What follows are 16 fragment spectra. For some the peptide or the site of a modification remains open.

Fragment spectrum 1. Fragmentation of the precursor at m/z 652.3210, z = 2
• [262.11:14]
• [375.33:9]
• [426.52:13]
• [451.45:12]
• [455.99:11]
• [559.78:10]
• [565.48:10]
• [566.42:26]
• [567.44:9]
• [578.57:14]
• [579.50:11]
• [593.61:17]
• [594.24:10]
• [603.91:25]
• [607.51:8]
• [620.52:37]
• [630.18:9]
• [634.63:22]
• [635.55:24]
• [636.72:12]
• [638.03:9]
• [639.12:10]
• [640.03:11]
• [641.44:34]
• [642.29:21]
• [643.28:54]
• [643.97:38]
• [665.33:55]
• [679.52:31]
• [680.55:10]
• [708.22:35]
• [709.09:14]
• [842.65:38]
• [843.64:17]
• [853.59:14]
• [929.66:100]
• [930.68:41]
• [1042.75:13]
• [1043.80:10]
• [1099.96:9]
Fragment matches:
* 929.66 = y7
* 643.28 = precursor-H2O^2
* 930.68 = y7+i
* 842.65 = y6
* 679.52 = y5
* 566.42 = y4
* 843.64 = y6+i
* 262.11 = b3
* 853.59 = b8
* 1042.75 = y8
* 451.45 = y3
* 1043.80 = y8+i
* 680.55 = y5+i
* 567.44 = y4+i
* 375.33 = b4
* 607.51 = b6-H2O
Possible peptides:
1. M[Oxidation]GGLSYLDYLR, 0.99
Mods: oxidation on M1
Calculated monoisotopic mass: 1302.6278 Da

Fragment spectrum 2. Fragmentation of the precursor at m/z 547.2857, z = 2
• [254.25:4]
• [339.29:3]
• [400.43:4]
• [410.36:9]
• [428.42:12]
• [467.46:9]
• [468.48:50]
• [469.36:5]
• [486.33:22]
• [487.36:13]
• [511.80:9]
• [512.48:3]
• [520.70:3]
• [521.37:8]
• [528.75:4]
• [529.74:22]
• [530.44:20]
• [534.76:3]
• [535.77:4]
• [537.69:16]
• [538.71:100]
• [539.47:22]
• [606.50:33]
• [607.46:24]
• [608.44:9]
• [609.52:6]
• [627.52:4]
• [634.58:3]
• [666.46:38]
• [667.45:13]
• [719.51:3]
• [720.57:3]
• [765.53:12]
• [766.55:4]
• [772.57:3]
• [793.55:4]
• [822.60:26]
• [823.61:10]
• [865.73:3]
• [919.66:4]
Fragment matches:
* 538.71 = precursor-H2O^2
* 468.48 = y8^2
* 666.46 = y5
* 822.60 = y7
* 667.45 = y5+i
* 428.42 = b5
* 765.53 = y6
* 823.61 = y7+i
* 410.36 = b5-H2O
* 511.80 = y9^2
* 467.46 = y3
* 521.37 = y4-NH3
* 400.43 = a5
* 627.52 = b7
* 766.55 = y6+i
* 254.25 = b3-H2O
* 919.66 = b9
* 772.57 = b8-H2O
Possible peptides:
1. ASLGVQAYER, 0.99
Mods: none
Calculated monoisotopic mass: 1092.5564 Da

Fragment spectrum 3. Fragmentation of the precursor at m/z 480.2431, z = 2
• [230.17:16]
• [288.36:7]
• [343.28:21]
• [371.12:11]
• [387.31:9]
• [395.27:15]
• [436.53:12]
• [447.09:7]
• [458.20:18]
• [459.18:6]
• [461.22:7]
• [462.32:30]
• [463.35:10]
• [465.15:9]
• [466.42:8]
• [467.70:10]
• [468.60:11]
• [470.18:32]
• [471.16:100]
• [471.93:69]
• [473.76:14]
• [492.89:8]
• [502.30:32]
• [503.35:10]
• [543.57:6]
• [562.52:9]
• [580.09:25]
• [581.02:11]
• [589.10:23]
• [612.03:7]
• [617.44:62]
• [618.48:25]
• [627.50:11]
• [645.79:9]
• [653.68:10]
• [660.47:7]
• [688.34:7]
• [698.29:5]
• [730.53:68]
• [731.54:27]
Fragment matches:
* 471.16 = precursor-H2O^2
* 730.53 = y6
* 617.44 = y5
* 502.30 = y4
* 731.54 = y6+i
* 618.48 = y5+i
* 343.28 = b3
* 458.20 = b4
* 230.17 = b2
* 503.35 = y4+i
* 387.31 = y3
* 288.36 = y2
* 459.18 = b4+i
Possible peptides:
1. NDLDDVLR, 0.99
Mods: none
Calculated monoisotopic mass: 958.4720 Da
Species: Selaginella moellendorffii

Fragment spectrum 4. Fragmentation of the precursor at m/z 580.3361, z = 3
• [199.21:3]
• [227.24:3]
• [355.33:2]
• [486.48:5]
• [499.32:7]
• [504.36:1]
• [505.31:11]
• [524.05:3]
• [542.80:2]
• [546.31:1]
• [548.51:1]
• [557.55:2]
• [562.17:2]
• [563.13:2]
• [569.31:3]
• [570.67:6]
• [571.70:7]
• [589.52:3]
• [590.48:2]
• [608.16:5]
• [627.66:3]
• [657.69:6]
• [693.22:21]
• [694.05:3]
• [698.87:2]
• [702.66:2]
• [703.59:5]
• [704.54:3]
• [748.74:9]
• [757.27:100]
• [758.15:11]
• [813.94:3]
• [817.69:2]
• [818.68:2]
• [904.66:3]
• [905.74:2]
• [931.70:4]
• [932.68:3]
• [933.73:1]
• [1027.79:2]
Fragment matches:
* 757.27 = y14^2
* 693.22 = y13^2
* 505.31 = y14^3
* 748.74 = y14-NH3^2
* 657.69 = y12^2
* 486.48 = y4
* 227.24 = b2
* 627.66 = b12^2
* 199.21 = a2
* 542.80 = y15^3
* 355.33 = b3
Possible peptides:
1. LIQAVTEALAKDPEIK, 0.90
Mods: none
Calculated monoisotopic mass: 1737.9877 Da
Species: Selaginella moellendorffii

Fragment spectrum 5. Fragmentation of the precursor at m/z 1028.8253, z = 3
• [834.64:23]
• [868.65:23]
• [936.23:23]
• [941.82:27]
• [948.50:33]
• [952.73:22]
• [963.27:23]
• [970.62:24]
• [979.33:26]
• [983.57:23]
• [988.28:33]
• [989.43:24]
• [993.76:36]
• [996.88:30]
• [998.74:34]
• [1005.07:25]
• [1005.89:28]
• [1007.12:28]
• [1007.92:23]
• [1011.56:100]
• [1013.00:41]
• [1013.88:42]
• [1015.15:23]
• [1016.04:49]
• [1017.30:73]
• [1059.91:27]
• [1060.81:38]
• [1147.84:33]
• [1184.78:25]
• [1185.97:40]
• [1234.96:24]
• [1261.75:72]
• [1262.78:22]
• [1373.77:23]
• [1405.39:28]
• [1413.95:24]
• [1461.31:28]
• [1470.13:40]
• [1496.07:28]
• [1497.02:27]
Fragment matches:
* 1261.75 = y12
* 1013.88 = y20^2
* 1470.13 = b28^2
* 1060.81 = y10
* 1147.84 = y11
* 1496.07 = y14
* 1059.91 = b9
* 1497.02 = y14+i
* 1234.96 = b24^2
* 963.27 = y19^2
* 1262.78 = y12+i
Possible peptides:
1. KLEEWASSQTASSLASFNSGDGDVEEVLK, 0.90
Mods: none
Calculated monoisotopic mass: 3083.4571 Da
Species: Selaginella moellendorffii

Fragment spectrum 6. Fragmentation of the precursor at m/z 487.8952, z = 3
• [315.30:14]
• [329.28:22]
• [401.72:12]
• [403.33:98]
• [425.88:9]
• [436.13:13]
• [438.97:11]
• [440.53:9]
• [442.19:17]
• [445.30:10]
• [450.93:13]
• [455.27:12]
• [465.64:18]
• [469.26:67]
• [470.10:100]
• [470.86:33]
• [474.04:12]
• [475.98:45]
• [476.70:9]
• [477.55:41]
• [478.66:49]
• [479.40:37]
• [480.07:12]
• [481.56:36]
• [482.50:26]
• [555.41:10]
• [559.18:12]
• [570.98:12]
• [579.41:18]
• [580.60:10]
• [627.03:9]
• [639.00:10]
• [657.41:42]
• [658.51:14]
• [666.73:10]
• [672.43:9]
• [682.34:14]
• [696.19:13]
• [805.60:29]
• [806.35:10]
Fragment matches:
* 403.33 = y7^2
* 469.26 = y12^3
* 657.41 = b6
* 805.60 = y7
* 329.28 = b6^2
* 579.41 = y5
* 442.19 = b8^2
* 639.00 = y11^2
Possible peptides:
1. GKVDEQPEDESTK, 0.90
Mods: none
Calculated monoisotopic mass: 1460.6631 Da

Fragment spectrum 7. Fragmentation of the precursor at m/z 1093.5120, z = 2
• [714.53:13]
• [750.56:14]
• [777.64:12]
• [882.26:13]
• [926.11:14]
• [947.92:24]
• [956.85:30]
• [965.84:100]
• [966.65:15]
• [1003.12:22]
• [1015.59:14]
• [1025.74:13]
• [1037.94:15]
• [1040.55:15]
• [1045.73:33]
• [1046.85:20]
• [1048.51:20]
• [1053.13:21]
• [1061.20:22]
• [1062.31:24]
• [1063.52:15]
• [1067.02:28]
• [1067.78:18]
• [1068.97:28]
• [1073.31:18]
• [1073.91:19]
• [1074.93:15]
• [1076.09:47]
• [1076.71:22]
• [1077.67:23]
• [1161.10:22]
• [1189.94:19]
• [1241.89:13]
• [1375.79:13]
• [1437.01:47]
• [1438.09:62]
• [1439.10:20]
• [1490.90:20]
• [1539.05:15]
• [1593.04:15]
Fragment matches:
* 1437.01 = y13
Possible peptides:
1. TAEEAM[Oxidation]TPVESTFSLEVNSK, 0.60
2. other, 0.40

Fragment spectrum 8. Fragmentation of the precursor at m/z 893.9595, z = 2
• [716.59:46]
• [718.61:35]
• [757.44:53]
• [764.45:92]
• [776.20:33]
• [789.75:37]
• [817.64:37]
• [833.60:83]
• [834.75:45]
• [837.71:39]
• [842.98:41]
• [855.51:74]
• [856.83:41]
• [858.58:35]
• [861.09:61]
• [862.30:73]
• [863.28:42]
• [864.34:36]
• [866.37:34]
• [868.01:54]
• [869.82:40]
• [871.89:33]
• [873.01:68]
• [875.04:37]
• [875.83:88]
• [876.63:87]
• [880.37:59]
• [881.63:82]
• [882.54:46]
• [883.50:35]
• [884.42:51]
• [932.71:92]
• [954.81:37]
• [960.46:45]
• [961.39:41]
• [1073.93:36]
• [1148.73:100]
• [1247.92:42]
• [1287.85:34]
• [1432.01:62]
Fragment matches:
* 1148.73 = y10
* 932.71 = y8
* 833.60 = y7
* 834.75 = y7+i
* 1247.92 = y11
* 954.81 = b9
* 718.61 = y6
Possible peptides:
1. ALIEIVSEVDDDLAER, 0.90
Mods: none
Calculated monoisotopic mass: 1785.8996 Da

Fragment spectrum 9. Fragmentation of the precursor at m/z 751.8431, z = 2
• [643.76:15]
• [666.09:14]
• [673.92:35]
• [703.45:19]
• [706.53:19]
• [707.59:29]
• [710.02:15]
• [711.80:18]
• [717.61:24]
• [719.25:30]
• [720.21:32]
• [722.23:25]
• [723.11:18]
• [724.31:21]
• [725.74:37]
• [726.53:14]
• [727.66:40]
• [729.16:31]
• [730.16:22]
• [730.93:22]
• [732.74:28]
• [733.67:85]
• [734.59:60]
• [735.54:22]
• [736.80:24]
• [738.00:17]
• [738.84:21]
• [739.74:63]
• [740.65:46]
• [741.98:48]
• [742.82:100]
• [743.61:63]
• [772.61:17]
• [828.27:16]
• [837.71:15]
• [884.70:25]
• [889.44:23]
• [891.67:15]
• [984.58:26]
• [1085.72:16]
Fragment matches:
* 742.82 = precursor-H2O^2
* 673.92 = y11^2
* 720.21 = b7
* 984.58 = y8
Possible peptides:
1. GVFNTSNETNYEK, 0.90
Mods: none
Calculated monoisotopic mass: 1501.6685 Da

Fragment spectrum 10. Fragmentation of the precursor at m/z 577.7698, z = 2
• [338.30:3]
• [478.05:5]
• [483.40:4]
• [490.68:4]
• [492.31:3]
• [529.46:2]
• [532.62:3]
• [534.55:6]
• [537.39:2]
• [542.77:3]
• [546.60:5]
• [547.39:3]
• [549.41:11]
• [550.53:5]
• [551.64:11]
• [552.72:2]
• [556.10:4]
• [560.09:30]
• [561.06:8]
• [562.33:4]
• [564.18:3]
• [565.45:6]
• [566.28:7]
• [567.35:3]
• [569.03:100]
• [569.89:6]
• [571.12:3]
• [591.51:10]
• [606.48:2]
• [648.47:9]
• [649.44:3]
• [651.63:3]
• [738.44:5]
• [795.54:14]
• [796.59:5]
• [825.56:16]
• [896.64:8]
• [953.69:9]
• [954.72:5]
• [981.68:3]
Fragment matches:
* 569.03 = precursor-H2O^2
* 795.54 = y7
* 549.41 = y5
* 953.69 = y9
* 648.47 = y6
* 896.64 = y8
* 796.59 = y7+i
* 550.53 = y5+i
* 954.72 = y9+i
* 606.48 = b6
Possible peptides:
1. SNGTFVADESK, 0.99
Mods: none
Calculated monoisotopic mass: 1153.5251 Da

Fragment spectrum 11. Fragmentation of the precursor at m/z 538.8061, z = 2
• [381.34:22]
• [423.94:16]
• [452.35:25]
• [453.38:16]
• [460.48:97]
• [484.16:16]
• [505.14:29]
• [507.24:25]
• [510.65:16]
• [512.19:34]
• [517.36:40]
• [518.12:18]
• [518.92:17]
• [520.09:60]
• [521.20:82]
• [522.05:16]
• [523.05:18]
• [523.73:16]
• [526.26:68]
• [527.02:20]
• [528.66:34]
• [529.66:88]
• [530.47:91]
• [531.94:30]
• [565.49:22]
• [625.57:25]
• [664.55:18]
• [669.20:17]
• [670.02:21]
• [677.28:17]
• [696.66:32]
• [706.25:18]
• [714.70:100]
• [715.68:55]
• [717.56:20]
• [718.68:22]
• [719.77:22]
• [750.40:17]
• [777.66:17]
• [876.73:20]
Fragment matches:
* 529.66 = precursor-H2O^2
* 696.66 = b7
* 452.35 = y4
* 625.57 = b6
* 565.49 = y5
* 381.34 = y3
* 876.73 = y8
* 664.55 = y6
* 777.66 = y7
Possible peptides:
1. AEVLVLASM[Oxidation]K, 0.99
Mods: oxidation on M9
Calculated monoisotopic mass: 1075.5947 Da

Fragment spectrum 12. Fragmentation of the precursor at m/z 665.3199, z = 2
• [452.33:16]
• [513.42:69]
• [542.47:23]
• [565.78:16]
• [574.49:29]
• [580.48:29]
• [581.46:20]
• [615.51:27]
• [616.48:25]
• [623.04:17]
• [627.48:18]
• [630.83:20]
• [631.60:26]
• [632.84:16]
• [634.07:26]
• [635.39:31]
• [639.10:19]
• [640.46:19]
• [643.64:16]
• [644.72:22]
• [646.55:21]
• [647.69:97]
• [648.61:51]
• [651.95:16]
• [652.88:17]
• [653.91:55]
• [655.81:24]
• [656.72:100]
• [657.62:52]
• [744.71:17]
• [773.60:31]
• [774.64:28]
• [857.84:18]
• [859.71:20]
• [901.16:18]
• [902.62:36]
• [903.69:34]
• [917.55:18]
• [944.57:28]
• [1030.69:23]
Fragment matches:
* 656.72 = precursor-H2O^2
* 902.62 = y8
* 773.60 = y7
* 615.51 = y5
* 1030.69 = y9
* 627.48 = b6-NH3
* 452.33 = y4
Possible peptides:
1. EAVQESAYSAFK, 0.99
Mods: none
Calculated monoisotopic mass: 1328.6248 Da

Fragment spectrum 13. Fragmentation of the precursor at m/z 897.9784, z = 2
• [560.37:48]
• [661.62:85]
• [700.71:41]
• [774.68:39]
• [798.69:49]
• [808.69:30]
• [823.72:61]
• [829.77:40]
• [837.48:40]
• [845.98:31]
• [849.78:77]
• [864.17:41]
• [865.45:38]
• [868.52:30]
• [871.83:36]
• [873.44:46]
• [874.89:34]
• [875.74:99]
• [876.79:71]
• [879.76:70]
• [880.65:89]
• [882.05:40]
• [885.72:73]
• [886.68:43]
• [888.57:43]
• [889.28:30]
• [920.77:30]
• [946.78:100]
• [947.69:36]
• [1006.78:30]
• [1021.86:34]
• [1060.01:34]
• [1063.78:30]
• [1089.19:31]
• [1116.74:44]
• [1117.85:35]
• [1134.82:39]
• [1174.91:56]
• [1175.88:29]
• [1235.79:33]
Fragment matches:
* 946.78 = y10
* 875.74 = y9
* 661.62 = y7
* 876.79 = y9+i
* 1174.91 = y12
* 1116.74 = b10-H2O
* 774.68 = y8
* 1134.82 = b10
* 947.69 = y10+i
* 1117.85 = b10-H2O+i
* 1060.01 = y11
* 1235.79 = b11
* 920.77 = b8
* 889.28 = precursor-H2O^2
* 1175.88 = y12+i
Possible peptides:
1. SQYLEDIATLTGGTVVK, 0.90
Mods: none
Calculated monoisotopic mass: 1793.9411 Da

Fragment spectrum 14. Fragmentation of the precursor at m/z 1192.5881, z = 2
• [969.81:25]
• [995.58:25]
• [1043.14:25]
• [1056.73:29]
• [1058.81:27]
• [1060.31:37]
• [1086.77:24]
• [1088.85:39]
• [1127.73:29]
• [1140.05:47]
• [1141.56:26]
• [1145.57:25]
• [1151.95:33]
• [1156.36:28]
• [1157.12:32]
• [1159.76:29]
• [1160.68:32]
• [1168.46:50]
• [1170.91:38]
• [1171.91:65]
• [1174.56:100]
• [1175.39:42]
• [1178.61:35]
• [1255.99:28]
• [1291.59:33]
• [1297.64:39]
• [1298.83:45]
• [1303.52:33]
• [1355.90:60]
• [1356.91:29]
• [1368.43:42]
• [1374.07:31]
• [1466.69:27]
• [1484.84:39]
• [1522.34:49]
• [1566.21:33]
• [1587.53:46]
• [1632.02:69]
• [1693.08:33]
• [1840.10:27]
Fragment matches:
* 1632.02 = y15
* 1355.90 = y13
* 1298.83 = y12
* 1484.84 = y14
* 1693.08 = b17
* 1356.91 = y13+i
* 1058.81 = a11
* 1840.10 = b18
* 1086.77 = b11
Possible peptides:
1. GDLLAIAVFEGGM[Oxidation]SDEAFGILDK, 0.90
Mods: oxidation on M13
Calculated monoisotopic mass: 2383.1617 Da

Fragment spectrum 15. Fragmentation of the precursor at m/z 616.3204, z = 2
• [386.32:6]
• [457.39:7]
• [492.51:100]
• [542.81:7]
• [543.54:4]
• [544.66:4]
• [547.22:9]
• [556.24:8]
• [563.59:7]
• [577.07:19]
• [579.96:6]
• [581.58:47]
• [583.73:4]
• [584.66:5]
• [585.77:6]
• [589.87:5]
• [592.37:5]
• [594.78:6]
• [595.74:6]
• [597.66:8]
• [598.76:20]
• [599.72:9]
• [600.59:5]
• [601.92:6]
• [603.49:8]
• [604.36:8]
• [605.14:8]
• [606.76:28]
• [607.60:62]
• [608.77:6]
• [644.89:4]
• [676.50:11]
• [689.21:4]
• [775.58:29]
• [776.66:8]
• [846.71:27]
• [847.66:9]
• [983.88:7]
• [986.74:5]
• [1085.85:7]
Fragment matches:
* 492.51 = y9^2
* 607.60 = precursor-H2O^2
* 775.58 = y7
* 846.71 = y8
* 676.50 = y6
* 847.66 = y8+i
* 547.22 = y5
* 776.66 = y7+i
* 556.24 = b5
* 1085.85 = b10
* 457.39 = b4
* 386.32 = b3
* 986.74 = b9
Possible peptides:
1. FTHAVETEAVK, 0.99
Mods: none
Calculated monoisotopic mass: 1230.6245 Da
Species: Selaginella moellendorffii

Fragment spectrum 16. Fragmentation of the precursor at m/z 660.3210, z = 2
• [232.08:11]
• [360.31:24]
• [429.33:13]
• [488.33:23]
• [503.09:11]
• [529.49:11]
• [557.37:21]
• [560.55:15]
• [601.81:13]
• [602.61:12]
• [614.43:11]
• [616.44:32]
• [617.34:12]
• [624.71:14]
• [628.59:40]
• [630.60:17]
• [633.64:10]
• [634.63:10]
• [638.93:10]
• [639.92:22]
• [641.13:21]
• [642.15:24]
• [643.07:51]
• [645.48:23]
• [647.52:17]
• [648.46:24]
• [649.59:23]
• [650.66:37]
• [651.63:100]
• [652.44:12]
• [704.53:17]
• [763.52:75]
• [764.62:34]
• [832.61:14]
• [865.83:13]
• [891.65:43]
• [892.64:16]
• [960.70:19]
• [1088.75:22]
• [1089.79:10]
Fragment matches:
* 651.63 = precursor-H2O^2
* 763.52 = y7
* 891.65 = y8
* 764.62 = y7+i
* 616.44 = y6
* 360.31 = y4
* 488.33 = y5
* 1088.75 = b10
* 557.37 = b5
* 960.70 = b8
* 704.53 = b6
* 892.64 = y8+i
* 560.55 = y10^2
* 832.61 = b7
* 429.33 = b4
* 617.34 = y6+i
* 503.09 = y9^2
* 529.49 = a5
* 232.08 = y2
* 1089.79 = b10+i
Possible peptides:
1. AEDLQFQQGAGR, 0.99
Mods: none
Calculated monoisotopic mass: 1318.6266 Da

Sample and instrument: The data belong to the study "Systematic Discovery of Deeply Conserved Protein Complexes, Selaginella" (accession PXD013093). Organism of origin: Selaginella moellendorffii. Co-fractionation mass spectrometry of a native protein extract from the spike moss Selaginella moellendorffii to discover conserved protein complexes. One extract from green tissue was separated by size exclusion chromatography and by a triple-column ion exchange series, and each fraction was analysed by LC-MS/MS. Enzyme used for proteolysis: trypsin. Acquisition was done on Orbitrap Fusion Lumos. Expect fragment mass errors of up to 0.5 m/z.